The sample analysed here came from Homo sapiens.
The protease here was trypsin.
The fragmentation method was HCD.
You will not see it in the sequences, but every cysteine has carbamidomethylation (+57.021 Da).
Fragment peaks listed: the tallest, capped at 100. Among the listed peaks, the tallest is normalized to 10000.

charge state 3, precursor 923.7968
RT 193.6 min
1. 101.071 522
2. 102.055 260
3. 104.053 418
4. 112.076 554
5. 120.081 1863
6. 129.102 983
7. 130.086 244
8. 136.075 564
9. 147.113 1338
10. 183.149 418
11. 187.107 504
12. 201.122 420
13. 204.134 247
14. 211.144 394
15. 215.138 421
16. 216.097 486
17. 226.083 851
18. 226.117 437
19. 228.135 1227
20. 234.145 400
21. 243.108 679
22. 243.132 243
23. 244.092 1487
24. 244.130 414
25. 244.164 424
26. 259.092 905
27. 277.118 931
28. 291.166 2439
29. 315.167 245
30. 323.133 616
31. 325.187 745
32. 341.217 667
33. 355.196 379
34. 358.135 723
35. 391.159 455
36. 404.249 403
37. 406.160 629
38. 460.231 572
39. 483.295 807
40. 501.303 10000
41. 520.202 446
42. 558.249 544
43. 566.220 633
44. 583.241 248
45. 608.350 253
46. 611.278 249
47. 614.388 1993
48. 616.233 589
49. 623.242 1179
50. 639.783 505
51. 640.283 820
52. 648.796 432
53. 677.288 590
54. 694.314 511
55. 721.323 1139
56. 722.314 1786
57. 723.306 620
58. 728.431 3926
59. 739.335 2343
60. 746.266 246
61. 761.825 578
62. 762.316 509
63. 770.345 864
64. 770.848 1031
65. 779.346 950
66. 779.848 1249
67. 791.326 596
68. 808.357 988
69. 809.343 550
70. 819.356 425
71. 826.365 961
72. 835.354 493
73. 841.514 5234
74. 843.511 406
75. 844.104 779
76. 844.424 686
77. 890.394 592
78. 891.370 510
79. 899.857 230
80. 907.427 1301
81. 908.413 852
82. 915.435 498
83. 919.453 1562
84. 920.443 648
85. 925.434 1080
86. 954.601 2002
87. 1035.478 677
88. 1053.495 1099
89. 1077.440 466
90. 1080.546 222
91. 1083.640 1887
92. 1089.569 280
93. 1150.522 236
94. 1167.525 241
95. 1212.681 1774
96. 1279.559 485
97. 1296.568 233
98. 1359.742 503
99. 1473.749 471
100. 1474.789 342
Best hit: QPNENGVSVQNENFEEIINLPIGSK - very high
PTMs: none
Elemental formula: C119H189N33O43
Precursor mass error: +2.5 ppm
Intensity explained: 75%
Bond coverage: 20 of 24
Species: Homo sapiens
Ion assignments: a(1) at 101.071; imm. E at 102.055; imm. F at 120.081; y(1)-H2O at 129.102; y(1)-NH3 at 130.086; y(1) at 147.113; int. LP-CO at 183.149; int. VS at 187.107; int. LP at 211.144; int. EI-CO at 215.138; int. NE-CO at 216.097; int. NE-H2O at 226.083; b(2) at 226.117; int. VQ at 228.135; y(2) at 234.145; int. QN at 243.108; int. EI at 243.132; int. NE at 244.092; int. GVS at 244.130; int. EE at 259.092; int. FE at 277.118; y(3) at 291.166; int. SVQ at 315.167; b(3)-NH3 at 323.133; int. NLP at 325.187; int. IIN at 341.217; int. PIGS at 355.196; int. NEN at 358.135; int. ENF at 391.159; y(4) at 404.249; int. FEE at 406.160; y(5)-H2O at 483.295; y(5) at 501.303; int. ENFE at 520.202; b(5)-NH3 at 566.220; b(5) at 583.241; int. PNENGV at 611.278; y(6) at 614.388; b(6)-NH3 at 623.242; b(7)-H2O at 721.323; b(7)-NH3 at 722.314; y(7) at 728.431; b(7) at 739.335; b(8)-H2O at 808.357; b(8)-NH3 at 809.343; b(8) at 826.365; y(8) at 841.514; b(9)-H2O at 907.427; b(9)-NH3 at 908.413; b(9) at 925.434; y(9) at 954.601; b(10)-H2O at 1035.478; b(10) at 1053.495; y(10) at 1083.640; b(11)-NH3 at 1150.522; b(11) at 1167.525; y(11) at 1212.681; b(12)-NH3 at 1279.559; b(12) at 1296.568; y(12) at 1359.742